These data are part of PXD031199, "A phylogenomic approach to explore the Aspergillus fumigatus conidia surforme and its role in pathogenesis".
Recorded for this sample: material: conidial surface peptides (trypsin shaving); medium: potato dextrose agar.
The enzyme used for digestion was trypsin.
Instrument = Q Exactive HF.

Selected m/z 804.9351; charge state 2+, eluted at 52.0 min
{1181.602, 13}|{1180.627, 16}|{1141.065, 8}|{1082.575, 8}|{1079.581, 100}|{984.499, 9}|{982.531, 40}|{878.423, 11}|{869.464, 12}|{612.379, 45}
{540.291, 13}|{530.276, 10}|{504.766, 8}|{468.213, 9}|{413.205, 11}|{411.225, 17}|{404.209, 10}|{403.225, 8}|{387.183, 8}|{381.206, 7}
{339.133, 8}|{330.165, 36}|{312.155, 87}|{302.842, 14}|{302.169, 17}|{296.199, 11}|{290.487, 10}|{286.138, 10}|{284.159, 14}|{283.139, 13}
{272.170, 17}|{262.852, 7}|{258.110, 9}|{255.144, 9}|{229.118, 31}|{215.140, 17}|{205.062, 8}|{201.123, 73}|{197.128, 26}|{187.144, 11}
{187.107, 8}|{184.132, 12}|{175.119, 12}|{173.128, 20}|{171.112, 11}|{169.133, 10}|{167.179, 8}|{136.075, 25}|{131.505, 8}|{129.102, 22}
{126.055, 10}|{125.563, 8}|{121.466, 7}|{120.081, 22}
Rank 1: DLTVTPPSADINLPR, 0.99
PTMs: none | Molecular formula: C70H117N19O24 | Calculated monoisotopic mass: 1607.8519 Da | Precursor error: +2.3 ppm | Explained intensity: 60% | Bond coverage: 8 of 14 | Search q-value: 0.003
Fragment assignments:
mz,ion
175.12,y1
187.14,int. LT-28
197.13,int. LT-18
201.12,a2
215.14,int. LT
229.12,b2
255.14,y2-17
272.17,y2
302.17,a3
312.16,b3-18
330.17,b3
387.18,int. SADI
411.23,b4-18
530.28,b5
540.29,y10^2+
612.38,y5
982.53,y9
1079.58,y10
1180.63,y11